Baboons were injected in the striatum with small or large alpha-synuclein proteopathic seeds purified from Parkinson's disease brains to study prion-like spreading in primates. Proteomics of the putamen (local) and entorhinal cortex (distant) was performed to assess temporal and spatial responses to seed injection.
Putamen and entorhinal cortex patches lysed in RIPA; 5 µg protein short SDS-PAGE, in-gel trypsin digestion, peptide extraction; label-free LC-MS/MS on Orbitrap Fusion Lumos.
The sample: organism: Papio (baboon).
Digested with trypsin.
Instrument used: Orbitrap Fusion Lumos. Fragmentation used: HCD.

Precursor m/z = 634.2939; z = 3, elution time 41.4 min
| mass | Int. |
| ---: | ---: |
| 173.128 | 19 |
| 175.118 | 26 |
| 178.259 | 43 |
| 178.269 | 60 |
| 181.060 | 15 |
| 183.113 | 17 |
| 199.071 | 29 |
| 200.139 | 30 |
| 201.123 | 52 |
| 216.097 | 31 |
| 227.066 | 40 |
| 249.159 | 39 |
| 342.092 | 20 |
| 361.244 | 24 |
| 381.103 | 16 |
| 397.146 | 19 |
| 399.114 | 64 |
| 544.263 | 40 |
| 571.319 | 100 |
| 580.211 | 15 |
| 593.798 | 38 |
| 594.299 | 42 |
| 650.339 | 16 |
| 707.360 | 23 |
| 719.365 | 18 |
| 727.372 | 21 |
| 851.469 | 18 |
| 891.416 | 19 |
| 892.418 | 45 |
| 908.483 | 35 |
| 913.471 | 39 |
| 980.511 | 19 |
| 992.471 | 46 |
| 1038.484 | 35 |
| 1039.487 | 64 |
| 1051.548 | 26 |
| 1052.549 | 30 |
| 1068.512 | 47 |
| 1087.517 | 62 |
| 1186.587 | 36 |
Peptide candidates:
* EDDGANIVC[Propionamide]SVNHESLK (prob. 40%)
* other (prob. 60%)
Neutral mass: 1899.860 Da
Peak annotations: 727.372 is y6 | 913.471 is y8 +SV | 1087.517 is y9 +C[Propionamide] | 544.263 is y9^2 | 1186.587 is y10 +V | 593.798 is y10^2 | 650.339 is y11^2 +I | 707.360 is y12^2 +N | 227.066 is b2-H2O | 342.092 is b3-H2O | 399.114 is b4-H2O | 594.299 is y10^2 iso1